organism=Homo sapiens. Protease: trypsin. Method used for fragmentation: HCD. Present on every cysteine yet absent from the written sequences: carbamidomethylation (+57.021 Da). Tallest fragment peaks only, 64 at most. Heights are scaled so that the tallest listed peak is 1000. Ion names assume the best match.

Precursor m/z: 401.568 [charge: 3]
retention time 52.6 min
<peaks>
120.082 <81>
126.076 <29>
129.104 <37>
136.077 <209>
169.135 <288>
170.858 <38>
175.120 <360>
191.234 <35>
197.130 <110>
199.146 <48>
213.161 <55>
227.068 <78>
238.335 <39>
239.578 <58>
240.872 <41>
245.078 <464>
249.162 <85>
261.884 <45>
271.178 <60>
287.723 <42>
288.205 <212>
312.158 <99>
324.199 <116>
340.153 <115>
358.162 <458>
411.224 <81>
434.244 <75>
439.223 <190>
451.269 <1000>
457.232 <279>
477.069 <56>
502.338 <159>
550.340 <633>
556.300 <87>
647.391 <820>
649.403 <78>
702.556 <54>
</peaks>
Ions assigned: 136.08 is immonium Y, 169.14 is int(VP-28), 175.12 is y1, 197.13 is int(VP), 199.15 is int(VV), 213.16 is int(IV), 227.07 is b2-18, 245.08 is b2, 271.18 is y2-17, 288.21 is y2, 324.20 is y5^2, 340.15 is b3-18, 358.16 is b3, 434.24 is y3-17, 439.22 is b4-18, 451.27 is y3, 457.23 is b4, 550.34 is y4, 556.30 is b5, 647.39 is y5
Likeliest peptide: EDIVVPVYLR (99%)
Intensity explained: 84%
Bonds covered: 8 of 9
From protein: Ubiquitin carboxyl-terminal hydrolase 11 (USP11, P51784)
Residues: 586-595
Neutral mass: 1201.682 Da
Order not shown by the fragments: E1-D2